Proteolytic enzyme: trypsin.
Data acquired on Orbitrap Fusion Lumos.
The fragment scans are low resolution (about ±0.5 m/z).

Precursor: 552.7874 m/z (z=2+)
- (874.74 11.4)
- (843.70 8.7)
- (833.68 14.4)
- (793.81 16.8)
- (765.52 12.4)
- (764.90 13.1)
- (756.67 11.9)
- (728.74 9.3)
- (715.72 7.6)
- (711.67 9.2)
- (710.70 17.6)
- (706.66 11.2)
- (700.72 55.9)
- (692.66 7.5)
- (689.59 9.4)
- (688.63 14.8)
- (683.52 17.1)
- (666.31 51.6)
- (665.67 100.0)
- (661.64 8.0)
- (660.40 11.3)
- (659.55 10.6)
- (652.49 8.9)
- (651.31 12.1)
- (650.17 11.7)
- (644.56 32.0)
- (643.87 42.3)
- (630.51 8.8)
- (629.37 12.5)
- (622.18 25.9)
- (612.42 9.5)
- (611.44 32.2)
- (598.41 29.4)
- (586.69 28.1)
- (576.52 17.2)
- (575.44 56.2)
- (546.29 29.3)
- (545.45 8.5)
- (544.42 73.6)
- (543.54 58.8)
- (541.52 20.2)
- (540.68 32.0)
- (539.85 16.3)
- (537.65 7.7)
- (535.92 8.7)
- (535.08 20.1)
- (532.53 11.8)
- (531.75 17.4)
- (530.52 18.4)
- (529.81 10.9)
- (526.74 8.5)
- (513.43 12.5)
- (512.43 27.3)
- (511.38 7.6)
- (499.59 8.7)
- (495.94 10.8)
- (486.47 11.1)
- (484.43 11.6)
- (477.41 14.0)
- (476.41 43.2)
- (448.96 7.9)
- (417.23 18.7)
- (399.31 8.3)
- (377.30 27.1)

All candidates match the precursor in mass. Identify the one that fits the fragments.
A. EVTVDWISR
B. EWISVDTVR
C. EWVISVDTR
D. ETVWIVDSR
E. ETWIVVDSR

Candidate E. The matched b and y ions number 2 for A, 0 for B, 0 for C, 6 for D and 10 for E.

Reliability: confident
Fragment annotation: 377.30 = y3+, 476.41 = y4+, 575.44 = y5+, 688.63 = y6+, 874.74 = y7+, 417.23 = b3+, 530.52 = b4+, 629.37 = b5+, 399.31 = b3-H2O+, 512.43 = b4-H2O+, 611.44 = b5-H2O+, 543.54 = prec-H2O++, 477.41 = y4+ M+1, 513.43 = b4-H2O+ M+1, 576.52 = y5+ M+1, 612.42 = b5-H2O+ M+1